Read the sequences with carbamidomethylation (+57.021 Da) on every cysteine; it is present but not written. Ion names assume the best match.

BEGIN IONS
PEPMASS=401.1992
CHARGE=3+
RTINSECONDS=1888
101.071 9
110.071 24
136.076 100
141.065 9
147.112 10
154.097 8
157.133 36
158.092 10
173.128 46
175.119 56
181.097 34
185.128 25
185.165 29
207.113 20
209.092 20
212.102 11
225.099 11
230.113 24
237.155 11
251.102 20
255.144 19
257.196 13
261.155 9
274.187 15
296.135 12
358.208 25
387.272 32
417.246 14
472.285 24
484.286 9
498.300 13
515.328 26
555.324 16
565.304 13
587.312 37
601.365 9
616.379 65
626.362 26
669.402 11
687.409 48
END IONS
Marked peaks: 110.071: Imm-H | 136.076: Imm-Y | 147.112: y1 | 209.092: b2-H2O | 212.102: AAS-H2O internal | 230.113: AAS internal | 296.135: ASH internal | 484.286: y4 | 555.324: y5 | 626.362: y6
Top hit: EPADYAASHLK [90%]
Mods: none | Elemental formula: C53H80N14O18 | Calculated monoisotopic mass: 1200.5775 Da | Mass error: -1.4 ppm | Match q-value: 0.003 | Source protein: Rhodanese domain-containing protein (HMPREF9195_00704, A0AA87TFB9) | Protein positions: 172-182

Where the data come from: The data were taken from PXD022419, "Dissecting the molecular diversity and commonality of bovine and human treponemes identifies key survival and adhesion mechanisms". Sample conditions: material: cell pellet. Proteolysis was carried out with trypsin. Acquisition was done on Q Exactive.